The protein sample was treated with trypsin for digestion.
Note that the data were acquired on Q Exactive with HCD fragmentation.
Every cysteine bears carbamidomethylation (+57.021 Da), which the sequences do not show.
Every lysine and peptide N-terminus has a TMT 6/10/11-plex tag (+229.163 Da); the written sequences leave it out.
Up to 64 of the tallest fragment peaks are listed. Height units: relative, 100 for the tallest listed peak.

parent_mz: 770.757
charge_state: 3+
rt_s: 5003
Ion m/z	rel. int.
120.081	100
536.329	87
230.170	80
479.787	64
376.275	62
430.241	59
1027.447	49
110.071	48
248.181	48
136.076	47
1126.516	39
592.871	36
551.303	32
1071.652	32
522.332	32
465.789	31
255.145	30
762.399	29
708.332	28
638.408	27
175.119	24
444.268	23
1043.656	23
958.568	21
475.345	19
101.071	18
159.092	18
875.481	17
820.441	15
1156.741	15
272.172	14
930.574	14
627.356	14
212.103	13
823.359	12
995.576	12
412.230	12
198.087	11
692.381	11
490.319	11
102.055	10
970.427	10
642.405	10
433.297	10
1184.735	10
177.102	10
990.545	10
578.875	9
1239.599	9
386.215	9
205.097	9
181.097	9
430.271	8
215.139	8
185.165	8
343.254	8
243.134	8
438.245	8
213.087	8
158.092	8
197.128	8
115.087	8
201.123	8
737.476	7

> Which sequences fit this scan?
#1 RPFGISALIVGFDYDGTPR (good, 90%)

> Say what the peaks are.
175.119: y1 +R
272.172: y2 +P
430.241: y4 +GT
708.332: y6 +YD
823.359: y7 +D
970.427: y8 +F
1027.447: y9 +G
1126.516: y10 +V
1239.599: y11 +I
444.268: b6^2
958.568: b7 +A
479.787: b7^2
1071.652: b8 +L
536.329: b8^2
1184.735: b9 +I
592.871: b9^2
642.405: b10^2 +V
158.092: y1-NH3
255.145: y2-NH3
412.230: y4-H2O
930.574: a7
1043.656: a8
1156.741: a9
177.102: int FG-CO
201.123: int IS
205.097: int FG
120.081: immonium F
136.076: immonium Y
230.170: cleaved tag

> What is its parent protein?
Proteasome 20S subunit alpha 8 (PSMA8, I3JTN0), residues 146 to 164.